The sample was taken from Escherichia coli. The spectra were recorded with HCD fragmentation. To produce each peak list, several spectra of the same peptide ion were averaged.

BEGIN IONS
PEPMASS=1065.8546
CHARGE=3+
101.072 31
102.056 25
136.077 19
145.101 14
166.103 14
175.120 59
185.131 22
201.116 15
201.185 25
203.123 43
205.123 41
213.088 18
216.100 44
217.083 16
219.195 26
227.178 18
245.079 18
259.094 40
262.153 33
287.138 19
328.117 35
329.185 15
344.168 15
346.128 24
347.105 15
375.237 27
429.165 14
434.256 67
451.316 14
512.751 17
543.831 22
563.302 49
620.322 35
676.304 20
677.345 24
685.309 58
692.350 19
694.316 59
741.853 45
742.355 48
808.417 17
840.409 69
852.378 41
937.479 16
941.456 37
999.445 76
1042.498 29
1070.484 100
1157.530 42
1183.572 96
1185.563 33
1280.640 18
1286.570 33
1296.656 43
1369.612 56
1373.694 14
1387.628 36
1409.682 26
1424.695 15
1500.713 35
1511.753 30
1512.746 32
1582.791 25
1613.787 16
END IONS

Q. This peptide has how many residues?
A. 26 residues in total.

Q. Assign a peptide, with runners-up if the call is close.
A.
* [iTRAQ8plex]-EGEGYTTDETLLASQILAFC[Carbamidomethyl]EGMLSR, 0.99

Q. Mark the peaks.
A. y9 at 1070.484, y10 at 1183.572, y8 at 999.445, b5 at 840.409, b1 at 434.256, y1 at 175.120, b10-H2O at 1369.612, y5 at 563.302, internal SQ at 216.100, y11 at 1296.656, b8 at 1157.530, y7 at 852.378, b6 at 941.456, b10 at 1387.628, b3 at 620.322, internal TDE-H2O at 328.117, b11 at 1500.713, y2 at 262.153, b9 at 1286.570, y13 isotope at 1512.746, immonium Q at 101.072, y13 at 1511.753, b7 at 1042.498, y3 at 375.237, immonium E at 102.056, y14 at 1582.791, b4 at 677.345, internal TDE at 346.128, internal LA at 185.131, y6 at 692.350, immonium Y at 136.077, internal ASQ at 287.138, internal DE at 245.079, internal LL at 227.178, b12 at 1613.787, internal TD at 217.083, y12 at 1424.695, internal SQI at 329.185, internal C[Carbamidomethyl]EG at 347.105

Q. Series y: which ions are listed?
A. y1, y2, y3, y5, y6, y7, y8, y9, y10, y11, y12, y13 and y14.

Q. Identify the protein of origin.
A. Nucleoid occlusion factor SlmA (slmA, P0C093), residues 147 to 172.

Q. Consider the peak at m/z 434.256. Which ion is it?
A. Peak at m/z 434.256, assigned b1: the first residue (E), charge 1+.

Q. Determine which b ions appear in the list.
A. b1, b3, b4, b5, b6, b7, b8, b9, b10, b11 and b12.